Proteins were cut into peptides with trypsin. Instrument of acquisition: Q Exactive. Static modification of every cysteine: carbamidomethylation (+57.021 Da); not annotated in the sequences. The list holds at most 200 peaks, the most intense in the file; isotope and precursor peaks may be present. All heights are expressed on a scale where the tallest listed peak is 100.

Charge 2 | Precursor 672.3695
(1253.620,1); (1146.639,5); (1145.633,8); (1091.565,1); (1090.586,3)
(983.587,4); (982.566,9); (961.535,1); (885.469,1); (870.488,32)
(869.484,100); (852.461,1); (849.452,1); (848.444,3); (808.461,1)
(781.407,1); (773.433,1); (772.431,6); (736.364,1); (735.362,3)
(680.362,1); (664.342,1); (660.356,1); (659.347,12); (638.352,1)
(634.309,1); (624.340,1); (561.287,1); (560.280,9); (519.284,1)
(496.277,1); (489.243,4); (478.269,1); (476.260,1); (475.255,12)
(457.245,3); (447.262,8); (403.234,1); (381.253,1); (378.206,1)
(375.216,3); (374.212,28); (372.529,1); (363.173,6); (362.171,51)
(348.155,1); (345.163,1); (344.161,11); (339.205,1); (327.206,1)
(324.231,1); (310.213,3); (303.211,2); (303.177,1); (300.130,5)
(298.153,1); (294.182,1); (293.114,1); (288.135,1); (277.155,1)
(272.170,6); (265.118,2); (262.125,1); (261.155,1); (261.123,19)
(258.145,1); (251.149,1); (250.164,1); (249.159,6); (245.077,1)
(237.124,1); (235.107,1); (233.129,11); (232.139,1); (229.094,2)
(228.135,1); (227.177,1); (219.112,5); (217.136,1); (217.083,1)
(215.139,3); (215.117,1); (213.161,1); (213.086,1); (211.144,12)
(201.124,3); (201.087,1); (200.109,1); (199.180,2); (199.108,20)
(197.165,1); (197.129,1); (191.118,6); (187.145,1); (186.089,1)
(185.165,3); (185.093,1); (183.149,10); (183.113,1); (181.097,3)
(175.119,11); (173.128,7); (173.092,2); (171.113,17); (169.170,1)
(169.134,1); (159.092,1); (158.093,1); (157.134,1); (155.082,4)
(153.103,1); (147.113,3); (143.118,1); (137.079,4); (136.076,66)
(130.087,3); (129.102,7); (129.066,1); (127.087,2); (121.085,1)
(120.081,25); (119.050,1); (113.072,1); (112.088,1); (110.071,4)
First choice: TPYLPLVADAAGR
How sure: 0.99
Modified residues: none; Molecular formula: C61H98N16O18; Precursor mass error: -0.0 ppm; Intensity explained: 77%; Precursor neutral mass: 1342.724 Da; Stretches of unproven order: T1-P2
Fragment assignments:
| m/z | ion |
|---|---|
| 112.088 | immonium R-NH3 |
| 129.066 | int AG |
| 136.076 | immonium Y |
| 137.079 | immonium Y+i |
| 158.093 | y_1-NH3 |
| 171.113 | a_2 |
| 175.119 | y_1 |
| 181.097 | b_2-H2O |
| 183.149 | int LP-CO |
| 185.165 | int LV-CO |
| 199.108 | b_2 |
| 200.109 | b_2+i |
| 211.144 | int LP |
| 213.161 | int LV |
| 215.117 | y_2-NH3 |
| 232.139 | y_2 |
| 233.129 | int PY-CO |
| 249.159 | int YL-CO |
| 250.164 | int YL-CO+i |
| 261.123 | int PY |
| 262.125 | int PY+i |
| 277.155 | int YL |
| 303.177 | y_3 |
| 310.213 | int PLV |
| 324.231 | int LPL |
| 344.161 | b_3-H2O |
| 345.163 | b_3-H2O+i |
| 362.171 | b_3 |
| 363.173 | b_3+i |
| 374.212 | y_4 |
| 375.216 | y_4+i |
| 378.206 | y_8-NH3²⁺ |
| 447.262 | a_4 |
| 457.245 | b_4-H2O |
| 475.255 | b_4 |
| 476.260 | b_4+i |
| 489.243 | y_5 |
| 496.277 | int PLVAD |
| 560.280 | y_6 |
| 561.287 | y_6+i |
| 659.347 | y_7 |
| 660.356 | y_7+i |
| 772.431 | y_8 |
| 773.433 | y_8+i |
| 852.461 | y_9-NH3 |
| 869.484 | y_9 |
| 870.488 | y_9+i |
| 982.566 | y_10 |
| 1145.633 | y_11 |
| 1146.639 | y_11+i |